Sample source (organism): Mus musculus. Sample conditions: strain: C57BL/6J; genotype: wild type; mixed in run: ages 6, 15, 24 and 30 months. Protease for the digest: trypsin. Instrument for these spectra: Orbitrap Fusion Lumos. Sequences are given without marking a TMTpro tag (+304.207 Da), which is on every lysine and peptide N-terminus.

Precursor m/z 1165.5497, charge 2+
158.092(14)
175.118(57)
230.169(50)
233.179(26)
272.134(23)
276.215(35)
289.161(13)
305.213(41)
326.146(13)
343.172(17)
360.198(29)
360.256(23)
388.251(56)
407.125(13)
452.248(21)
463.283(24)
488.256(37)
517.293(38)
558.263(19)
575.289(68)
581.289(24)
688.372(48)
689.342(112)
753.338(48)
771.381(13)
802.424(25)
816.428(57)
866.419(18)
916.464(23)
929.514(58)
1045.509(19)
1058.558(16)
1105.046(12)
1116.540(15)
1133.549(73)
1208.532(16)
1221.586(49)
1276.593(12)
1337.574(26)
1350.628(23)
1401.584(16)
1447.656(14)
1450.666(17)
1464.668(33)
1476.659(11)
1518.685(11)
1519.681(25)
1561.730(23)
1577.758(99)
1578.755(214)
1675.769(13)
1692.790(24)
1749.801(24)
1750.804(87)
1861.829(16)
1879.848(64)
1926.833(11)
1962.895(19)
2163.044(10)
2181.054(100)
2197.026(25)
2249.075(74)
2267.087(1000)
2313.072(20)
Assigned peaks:
y1 175.118
y2 289.161
y3 360.198
y4 488.256
y5 575.289
y6 688.372
y7 816.428
y8 929.514
y9 1058.558
y10 1221.586
y11 1350.628
y12 1464.668
y13 1577.758
y14 1692.790
y15 1749.801
b1 452.248
b2 581.289
b4 753.338
b5 866.419
b9 1401.584
y1-NH3 158.092
y2-NH3 272.134
y3-NH3 343.172
y5-NH3 558.263
y12-NH3 1447.656
y14-NH3 1675.769
y16-NH3 1861.829
b2-CH4SO 517.293
b4-CH4SO 689.342
b5-CH4SO 802.424
b6-CH4SO 916.464
b7-CH4SO 1045.509
b8-CH4SO 1208.532
b9-CH4SO 1337.574
b10-CH4SO 1450.666
prec-CH4SO²⁺ 1133.549
internal-NEM(diox) 407.125
cleaved tag 305.213
Assignment: M(ox)EGDLNEM(diox)EIQLSQANR
Confidence: 90%
Not ruled out: none found
Mods: oxidation on M1 and dioxidation on M8
Chemical formula: C87[13C]7H157N25[15N]2O37S2
Mass error: -0.1 ppm
Bond coverage: 16 of 16
Measured neutral mass: 2329.085 Da
Residues whose order the peaks leave open: none